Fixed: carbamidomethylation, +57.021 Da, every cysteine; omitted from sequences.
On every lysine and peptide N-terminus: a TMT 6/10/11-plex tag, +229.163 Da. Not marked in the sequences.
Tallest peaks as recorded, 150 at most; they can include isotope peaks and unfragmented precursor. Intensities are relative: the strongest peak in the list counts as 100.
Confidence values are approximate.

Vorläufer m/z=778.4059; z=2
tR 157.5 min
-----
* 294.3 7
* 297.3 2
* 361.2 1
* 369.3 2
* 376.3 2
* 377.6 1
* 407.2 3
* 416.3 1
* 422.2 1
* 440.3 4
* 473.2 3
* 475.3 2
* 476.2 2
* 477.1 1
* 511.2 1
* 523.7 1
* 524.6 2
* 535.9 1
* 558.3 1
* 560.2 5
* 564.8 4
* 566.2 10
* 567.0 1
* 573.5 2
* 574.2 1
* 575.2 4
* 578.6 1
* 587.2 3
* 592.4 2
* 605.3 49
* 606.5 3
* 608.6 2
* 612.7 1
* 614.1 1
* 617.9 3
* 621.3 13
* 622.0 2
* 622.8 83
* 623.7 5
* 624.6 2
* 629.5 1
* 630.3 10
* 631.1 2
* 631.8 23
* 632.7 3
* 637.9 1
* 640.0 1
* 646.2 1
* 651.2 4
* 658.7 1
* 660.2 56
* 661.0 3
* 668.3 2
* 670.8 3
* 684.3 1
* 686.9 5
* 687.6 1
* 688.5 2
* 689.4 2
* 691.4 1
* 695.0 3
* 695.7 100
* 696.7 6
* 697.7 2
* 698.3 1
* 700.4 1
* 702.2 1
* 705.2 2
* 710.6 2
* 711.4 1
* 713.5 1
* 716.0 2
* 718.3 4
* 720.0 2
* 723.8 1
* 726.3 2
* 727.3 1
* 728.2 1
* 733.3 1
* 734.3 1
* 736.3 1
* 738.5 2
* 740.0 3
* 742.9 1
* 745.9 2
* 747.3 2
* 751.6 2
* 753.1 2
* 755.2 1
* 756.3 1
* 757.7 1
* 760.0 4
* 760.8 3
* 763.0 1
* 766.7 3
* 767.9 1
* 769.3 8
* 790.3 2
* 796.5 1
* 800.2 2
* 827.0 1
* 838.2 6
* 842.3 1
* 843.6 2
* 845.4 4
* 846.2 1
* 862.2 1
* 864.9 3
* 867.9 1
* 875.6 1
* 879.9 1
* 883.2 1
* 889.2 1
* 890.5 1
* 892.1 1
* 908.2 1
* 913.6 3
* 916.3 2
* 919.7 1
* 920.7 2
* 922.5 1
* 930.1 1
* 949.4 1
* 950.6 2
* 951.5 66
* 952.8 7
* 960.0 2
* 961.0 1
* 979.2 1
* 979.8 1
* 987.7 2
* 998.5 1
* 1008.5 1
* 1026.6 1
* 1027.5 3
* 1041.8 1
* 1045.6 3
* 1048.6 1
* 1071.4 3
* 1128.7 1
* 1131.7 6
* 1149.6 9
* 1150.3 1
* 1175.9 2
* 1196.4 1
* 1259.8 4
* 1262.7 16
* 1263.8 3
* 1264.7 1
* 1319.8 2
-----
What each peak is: y3 294.3, y4 407.2, y6 605.3, y7 718.3, b3 560.2, b6 951.5, b8 1149.6, b9 1262.7, b10 1319.8, y6-H2O 587.2, b8-H2O 1131.7, y6 iso1 606.5, b9 iso1 1263.8
Plausible peptides:
1) MAQYDLPTIGAF	99%
Modifications: only the fixed ones; Mass error: +1.1 ppm; Explained intensity: 24%; Protein's organism: Paratrimastix pyriformis; Termini: one end was not made by the enzyme; Residues whose order the peaks leave open: M1-Q3, Y4-D5, P7-T8, A11-F12

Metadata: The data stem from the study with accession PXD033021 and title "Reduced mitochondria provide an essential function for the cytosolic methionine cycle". Source organism: Paratrimastix pyriformis. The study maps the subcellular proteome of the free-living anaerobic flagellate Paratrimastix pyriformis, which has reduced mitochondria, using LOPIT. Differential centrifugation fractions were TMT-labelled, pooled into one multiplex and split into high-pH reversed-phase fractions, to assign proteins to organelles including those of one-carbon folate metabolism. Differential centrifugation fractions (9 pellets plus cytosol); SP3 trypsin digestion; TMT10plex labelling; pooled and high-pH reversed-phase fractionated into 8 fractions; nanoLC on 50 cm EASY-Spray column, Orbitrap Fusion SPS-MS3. Sample conditions: material: cells; tmt channels: differential centrifugation subcellular fractions (LOPIT). Proteolytic enzyme: trypsin. Instrument used: Orbitrap Fusion. Fragmentation used: CID. The fragment scans are low resolution (about ±0.5 m/z).